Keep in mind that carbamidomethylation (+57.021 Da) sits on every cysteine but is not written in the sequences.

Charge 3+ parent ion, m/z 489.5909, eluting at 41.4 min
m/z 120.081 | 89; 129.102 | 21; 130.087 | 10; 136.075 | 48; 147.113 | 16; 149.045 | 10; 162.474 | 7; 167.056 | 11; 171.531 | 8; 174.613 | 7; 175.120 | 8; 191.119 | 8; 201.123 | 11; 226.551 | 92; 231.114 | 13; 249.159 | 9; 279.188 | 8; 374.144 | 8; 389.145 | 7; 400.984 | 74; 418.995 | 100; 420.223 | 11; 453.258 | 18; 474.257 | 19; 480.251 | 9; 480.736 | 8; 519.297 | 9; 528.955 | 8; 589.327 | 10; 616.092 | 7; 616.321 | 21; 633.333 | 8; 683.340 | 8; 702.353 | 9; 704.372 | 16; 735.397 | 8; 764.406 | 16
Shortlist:
1) ARPQYFANVCLK	secure, 99%
Formula: C66H103N19O17S
Calculated mass: 1465.7500 Da
Precursor error: +0.6 ppm
Matched intensity: 35%
Protein match: Argonaute-like protein (FOMPIDRAFT_1058570, S8FRA0)
Residues: 601-612
Residues whose order the peaks leave open: A1-Q4, C10-L11
Peaks accounted for:
- immonium F, 120.081
- y1-18, 129.102
- y1-17, 130.087
- immonium Y, 136.075
- y1, 147.113
- y3, 420.223
- b4, 453.258
- y4, 519.297
- b5, 616.321
- y5, 633.333
- y6, 704.372

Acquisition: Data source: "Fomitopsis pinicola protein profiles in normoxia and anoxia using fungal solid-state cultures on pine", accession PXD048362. The sample under study is from Fomitopsis pinicola. Cleavage enzyme: trypsin. Instrument of acquisition: Orbitrap Exploris 480.